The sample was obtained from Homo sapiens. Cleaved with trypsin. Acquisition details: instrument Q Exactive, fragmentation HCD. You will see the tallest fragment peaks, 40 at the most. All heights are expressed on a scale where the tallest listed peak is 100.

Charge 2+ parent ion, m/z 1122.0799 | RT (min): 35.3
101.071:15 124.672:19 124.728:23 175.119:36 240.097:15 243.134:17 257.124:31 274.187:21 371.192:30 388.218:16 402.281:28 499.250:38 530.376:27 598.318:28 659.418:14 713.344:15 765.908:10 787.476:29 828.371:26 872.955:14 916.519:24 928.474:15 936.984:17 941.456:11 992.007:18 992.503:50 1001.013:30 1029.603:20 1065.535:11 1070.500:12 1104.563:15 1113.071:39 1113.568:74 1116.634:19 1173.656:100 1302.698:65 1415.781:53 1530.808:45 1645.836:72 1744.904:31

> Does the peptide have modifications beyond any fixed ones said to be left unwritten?
No modification to report.

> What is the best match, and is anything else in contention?
  LEQQVDDLEGSLEQEKKVR (prob. 99%)

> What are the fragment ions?
101.071 is Imm-Q | 175.119 is y1 | 243.134 is b2 | 257.124 is internal QQ | 274.187 is y2 | 371.192 is b3 | 402.281 is y3 | 499.250 is b4 | 530.376 is y4 | 598.318 is b5 | 659.418 is y5 | 713.344 is b6 | 765.908 is y13++ | 787.476 is y6 | 828.371 is b7 | 872.955 is y15++ | 916.519 is y7 | 928.474 is y16-NH3++ | 936.984 is y16++ | 941.456 is b8 | 992.007 is y17-H2O++ | 992.503 is y17-NH3++ | 1001.013 is y17++ | 1029.603 is y8 | 1065.535 is y18++ | 1070.500 is b9 | 1113.071 is parent-H2O++ | 1113.568 is parent-NH3++ | 1116.634 is y9 | 1173.656 is y10 | 1302.698 is y11 | 1415.781 is y12 | 1530.808 is y13 | 1645.836 is y14 | 1744.904 is y15